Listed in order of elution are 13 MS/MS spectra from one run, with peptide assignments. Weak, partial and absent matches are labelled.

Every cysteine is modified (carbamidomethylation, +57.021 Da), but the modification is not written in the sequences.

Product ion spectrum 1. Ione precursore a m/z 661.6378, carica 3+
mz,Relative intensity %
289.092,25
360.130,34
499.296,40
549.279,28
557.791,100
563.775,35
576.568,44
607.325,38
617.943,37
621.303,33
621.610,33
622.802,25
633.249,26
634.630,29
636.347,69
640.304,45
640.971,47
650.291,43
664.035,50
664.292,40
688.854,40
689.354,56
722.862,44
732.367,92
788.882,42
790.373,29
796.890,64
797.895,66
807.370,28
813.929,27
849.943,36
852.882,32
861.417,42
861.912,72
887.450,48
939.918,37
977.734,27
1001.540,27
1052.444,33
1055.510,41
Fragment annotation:
y5	499.296
y6	636.347
y8	887.450
y10^2+	557.791
y11^2+	607.325
y12^2+	688.854
y13^2+	732.367
y14^2+	796.890
y15^2+	861.417
y10-NH3^2+	549.279
precursor-CH4SO^3+	640.304
y12^2+ iso1	689.354
y15^2+ iso1	861.912
Call: NM(ox)EESYVNLNHHGLGPR
Match probability: 99%
Modifications: oxidation on M2
Elemental formula: C83H127N27O28S
Error: -7.5 ppm

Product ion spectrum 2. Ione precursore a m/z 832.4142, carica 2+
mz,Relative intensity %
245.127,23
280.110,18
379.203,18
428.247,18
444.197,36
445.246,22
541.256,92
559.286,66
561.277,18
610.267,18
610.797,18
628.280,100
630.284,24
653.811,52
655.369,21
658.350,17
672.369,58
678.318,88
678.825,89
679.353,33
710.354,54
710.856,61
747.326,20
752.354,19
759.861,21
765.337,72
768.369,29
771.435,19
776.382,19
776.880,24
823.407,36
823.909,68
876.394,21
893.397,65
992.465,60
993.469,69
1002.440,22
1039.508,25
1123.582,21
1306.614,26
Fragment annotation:
y3	444.197
y4	541.256
y5	628.280
y6	765.337
y7	893.397
y8	992.465
y11	1306.614
y11^2+	653.811
y12^2+	710.354
b2	245.127
b4	445.246
b5	559.286
b6	672.369
b7	771.435
b10	1123.582
b12^2+	679.353
y5-H2O	610.267
y6-H2O	747.326
precursor-H2O^2+	823.407
precursor-NH3^2+	823.909
internal-ISNI	428.247
y12^2+ iso1	710.856
y8 iso1	993.469
Call: LMISNIVQHSPHCK
Match probability: 99%
Modifications: only the fixed ones
Elemental formula: C71H118N22O20S2
Error: -11.8 ppm

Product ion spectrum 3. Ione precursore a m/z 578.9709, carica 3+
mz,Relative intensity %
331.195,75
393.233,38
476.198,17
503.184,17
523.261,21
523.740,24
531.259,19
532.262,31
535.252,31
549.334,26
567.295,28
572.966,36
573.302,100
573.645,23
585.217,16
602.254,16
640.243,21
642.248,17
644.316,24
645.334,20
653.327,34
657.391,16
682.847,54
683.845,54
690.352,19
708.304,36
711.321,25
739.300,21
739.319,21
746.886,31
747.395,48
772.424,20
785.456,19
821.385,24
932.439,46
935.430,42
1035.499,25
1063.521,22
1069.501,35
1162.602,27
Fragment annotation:
y3	331.195
y6	657.391
y7	772.424
y8	932.439
y9	1069.501
y9^2+	535.252
y12^2+	682.847
y13^2+	746.886
b11^2+	653.327
b5-H2O	549.334
b7-H2O	785.456
b7-H2O^2+	393.233
b9-NH3^2+	531.259
b11-H2O^2+	644.316
precursor-H2O^3+	572.966
precursor-NH3^3+	573.302
internal-CDIN	503.184
internal-PVVHCD	708.304
Call: EIKPVVHCDINVPSK
Match probability: 99%
Modifications: only the fixed ones
Elemental formula: C76H127N21O23S
Error: -13.0 ppm

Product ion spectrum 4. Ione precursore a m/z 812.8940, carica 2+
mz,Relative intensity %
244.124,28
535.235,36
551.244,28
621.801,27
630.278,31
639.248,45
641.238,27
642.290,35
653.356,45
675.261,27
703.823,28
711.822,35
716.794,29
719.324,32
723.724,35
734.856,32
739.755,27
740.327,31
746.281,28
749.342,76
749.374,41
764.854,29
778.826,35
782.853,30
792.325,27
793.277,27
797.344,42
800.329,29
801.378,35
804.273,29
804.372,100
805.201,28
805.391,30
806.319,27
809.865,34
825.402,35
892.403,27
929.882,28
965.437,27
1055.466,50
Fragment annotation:
b6	653.356
b8	825.402
y12-NH3^2+	711.822
y13-NH3^2+	740.327
precursor-NH3^2+	804.372
Call: KGPEIQGDWWSHGK
Match probability: 60%

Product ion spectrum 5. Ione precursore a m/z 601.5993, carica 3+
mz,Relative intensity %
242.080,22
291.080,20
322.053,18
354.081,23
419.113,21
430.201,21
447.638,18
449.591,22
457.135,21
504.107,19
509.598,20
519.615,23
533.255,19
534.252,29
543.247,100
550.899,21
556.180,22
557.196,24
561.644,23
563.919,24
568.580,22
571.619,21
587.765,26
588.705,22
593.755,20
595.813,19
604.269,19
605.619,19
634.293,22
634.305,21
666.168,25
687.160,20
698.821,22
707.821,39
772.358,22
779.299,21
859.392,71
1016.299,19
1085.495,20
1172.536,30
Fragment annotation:
y7	859.392
y7^2+	430.201
y9	1085.495
y9^2+	543.247
y10	1172.536
y12^2+	707.821
y13^2+	772.358
y9-H2O^2+	534.252
y11-H2O^2+	634.305
y12-H2O^2+	698.821
Call: VCEELSPESTHPDFR
Match probability: 90%
Modifications: only the fixed ones
Elemental formula: C76H115N21O28S
Error: -10.0 ppm

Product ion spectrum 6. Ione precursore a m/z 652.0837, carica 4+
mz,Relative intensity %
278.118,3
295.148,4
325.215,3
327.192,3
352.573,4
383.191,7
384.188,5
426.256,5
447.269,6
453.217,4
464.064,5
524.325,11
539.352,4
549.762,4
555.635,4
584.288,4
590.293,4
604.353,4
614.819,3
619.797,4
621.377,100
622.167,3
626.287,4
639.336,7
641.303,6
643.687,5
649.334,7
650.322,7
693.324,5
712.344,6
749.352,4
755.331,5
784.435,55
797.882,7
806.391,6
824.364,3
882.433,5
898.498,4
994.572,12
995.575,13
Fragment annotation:
y4	524.325
y5	621.377
y6	784.435
y8	994.572
b12^2+	649.334
b15^2+	806.391
y2-NH3	295.148
y5-NH3	604.353
b7-H2O	712.344
b15-NH3^2+	797.882
internal-PVIH	447.269
y8 iso1	995.575
Call: LSEGETIKPVENAENPIYPVIHR
Match probability: 60%

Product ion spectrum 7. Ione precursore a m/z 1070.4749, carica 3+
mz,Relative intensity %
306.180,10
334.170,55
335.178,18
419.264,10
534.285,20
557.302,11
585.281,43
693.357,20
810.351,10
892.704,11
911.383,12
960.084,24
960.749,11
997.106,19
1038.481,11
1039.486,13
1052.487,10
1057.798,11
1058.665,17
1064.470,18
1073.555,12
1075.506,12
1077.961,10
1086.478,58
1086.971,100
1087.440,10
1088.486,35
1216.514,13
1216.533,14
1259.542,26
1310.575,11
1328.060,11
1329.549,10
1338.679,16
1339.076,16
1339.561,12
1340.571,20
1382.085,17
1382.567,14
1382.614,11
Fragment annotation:
y5	557.302
y11^2+	585.281
y20^2+	1086.478
y23^2+	1259.542
y26^2+	1382.085
b3	334.170
b5	534.285
b10	1038.481
y13-NH3	1382.614
y20-NH3^2+	1077.961
y25-H2O^2+	1329.549
a3	306.180
precursor-H2O^3+	1064.470
b10 iso1	1039.486
y20^2+ iso1	1086.971
Call: GYILSGTSCVPLGQCGCTEPAGSYHPVGER
Match probability: 60%

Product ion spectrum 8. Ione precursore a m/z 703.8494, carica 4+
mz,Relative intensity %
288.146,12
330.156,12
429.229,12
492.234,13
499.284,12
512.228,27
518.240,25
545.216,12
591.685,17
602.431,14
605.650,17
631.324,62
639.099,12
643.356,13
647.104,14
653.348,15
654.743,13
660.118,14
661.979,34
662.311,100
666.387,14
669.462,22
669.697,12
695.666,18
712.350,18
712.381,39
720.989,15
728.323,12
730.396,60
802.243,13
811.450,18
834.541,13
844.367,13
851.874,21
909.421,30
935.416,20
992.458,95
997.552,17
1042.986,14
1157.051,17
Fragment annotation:
y14^2+	851.874
y17^2+	992.458
y17^3+	661.979
b6	631.324
b7	730.396
b10	997.552
y16-NH3^2+	935.416
b7-H2O	712.381
b8-H2O	811.450
internal-TEVV	429.229
internal-PALDD	512.228
Call: IVSTTEVVPALDDLNSHVTCSVYHR
Match probability: 60%

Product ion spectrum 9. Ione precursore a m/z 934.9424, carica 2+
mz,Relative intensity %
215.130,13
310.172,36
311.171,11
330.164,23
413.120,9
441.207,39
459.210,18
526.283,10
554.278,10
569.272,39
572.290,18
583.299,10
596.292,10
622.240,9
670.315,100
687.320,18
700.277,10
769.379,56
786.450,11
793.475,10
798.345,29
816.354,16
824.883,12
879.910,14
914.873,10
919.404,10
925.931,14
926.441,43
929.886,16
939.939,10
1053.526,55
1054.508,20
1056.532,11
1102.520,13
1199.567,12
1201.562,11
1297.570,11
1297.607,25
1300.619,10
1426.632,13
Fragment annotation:
y2	310.172
y3	441.207
y4	569.272
y5	670.315
y6	769.379
y9	1053.526
y11	1297.607
y12	1426.632
b3	330.164
b5	572.290
b6	687.320
b7	816.354
b11	1199.567
b12	1300.619
b5-H2O	554.278
b7-H2O	798.345
precursor-H2O^2+	925.931
precursor-NH3^2+	926.441
Call: IESLEDEGNIVTQMYK
Match probability: 99%
Modifications: none
Elemental formula: C80H129N19O30S
Error: -9.1 ppm

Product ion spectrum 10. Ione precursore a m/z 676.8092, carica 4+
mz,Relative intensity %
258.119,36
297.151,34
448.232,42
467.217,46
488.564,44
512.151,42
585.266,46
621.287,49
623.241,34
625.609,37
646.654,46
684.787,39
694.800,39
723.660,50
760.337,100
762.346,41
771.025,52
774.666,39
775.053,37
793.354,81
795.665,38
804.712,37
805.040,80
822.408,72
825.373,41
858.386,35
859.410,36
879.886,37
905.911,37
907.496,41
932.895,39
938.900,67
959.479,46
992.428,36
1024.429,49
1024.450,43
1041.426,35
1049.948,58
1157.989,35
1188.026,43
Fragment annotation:
y7	822.408
y8	959.479
y13^2+	760.337
y16^3+	625.609
y21^2+	1188.026
y22^3+	825.373
y23^3+	858.386
b17-H2O^2+	932.895
Call: MVVSQIDGHMSGQM(ox)VEHLMNSVMK
Match probability: 45%
Also possible: MVVSQIDGHM(ox)SGQMVEHLMNSVMK (prob. 10%)
The peaks do not settle the modification site.

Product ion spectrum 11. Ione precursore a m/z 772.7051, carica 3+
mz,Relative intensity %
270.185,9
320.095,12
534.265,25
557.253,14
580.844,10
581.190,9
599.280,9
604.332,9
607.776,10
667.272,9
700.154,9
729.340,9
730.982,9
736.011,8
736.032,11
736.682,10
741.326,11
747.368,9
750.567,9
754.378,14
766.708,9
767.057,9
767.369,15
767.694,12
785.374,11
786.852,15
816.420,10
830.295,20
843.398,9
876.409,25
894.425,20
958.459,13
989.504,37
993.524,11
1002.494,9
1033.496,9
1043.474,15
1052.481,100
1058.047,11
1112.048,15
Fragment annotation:
y4	534.265
y6	747.368
y7	876.409
y8	989.504
y17^2+	958.459
y19^2+	1052.481
b3	270.185
b11^2+	557.253
b12^2+	607.776
b15^2+	785.374
y19-H2O^2+	1043.474
precursor-H2O^3+	766.708
Call: LVGMENSSSHATLIENVLMDR
Match probability: 90%
Modifications: none
Elemental formula: C96H162N28O34S2
Error: -13.6 ppm

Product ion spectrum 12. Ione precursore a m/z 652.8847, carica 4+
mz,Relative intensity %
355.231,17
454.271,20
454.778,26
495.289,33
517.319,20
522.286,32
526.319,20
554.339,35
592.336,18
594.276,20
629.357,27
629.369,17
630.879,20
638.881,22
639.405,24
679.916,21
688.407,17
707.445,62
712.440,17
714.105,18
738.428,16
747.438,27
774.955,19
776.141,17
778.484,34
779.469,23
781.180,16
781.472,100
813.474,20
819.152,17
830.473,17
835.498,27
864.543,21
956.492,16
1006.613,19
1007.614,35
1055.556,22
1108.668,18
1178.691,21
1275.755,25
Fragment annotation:
y7	781.472
y9	1006.613
y10^2+	554.339
y11	1178.691
y12	1275.755
y14^2+	738.428
y20^3+	714.105
b9	835.498
y12-H2O^2+	629.369
b23-H2O^2+	1108.668
internal-PATPK	495.289
internal-PPVLD	522.286
internal-PATPKP	592.336
Call: GVAGALRPLVQATVPATPKPPVLDLK
Match probability: 60%

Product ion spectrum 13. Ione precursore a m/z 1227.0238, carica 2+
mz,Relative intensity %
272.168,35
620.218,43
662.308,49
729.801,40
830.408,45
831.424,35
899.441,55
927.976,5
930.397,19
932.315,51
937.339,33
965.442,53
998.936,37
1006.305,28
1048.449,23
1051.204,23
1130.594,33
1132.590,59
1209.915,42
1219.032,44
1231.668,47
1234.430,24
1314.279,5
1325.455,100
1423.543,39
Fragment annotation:
y2	272.168
y7	830.408
b5	620.218
b12	1423.543
y8-H2O	899.441
b8-NH3	1006.305
Call: CVEACECNPGFVLSGLECVPR
Match probability: 60%

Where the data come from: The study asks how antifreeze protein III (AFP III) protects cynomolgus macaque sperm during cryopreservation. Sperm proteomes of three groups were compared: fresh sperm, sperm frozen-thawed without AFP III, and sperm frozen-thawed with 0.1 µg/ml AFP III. Experimental condition: organism: Macaca fascicularis; material: sperm. The digest was prepared with trypsin. Acquisition instrument: timsTOF Pro.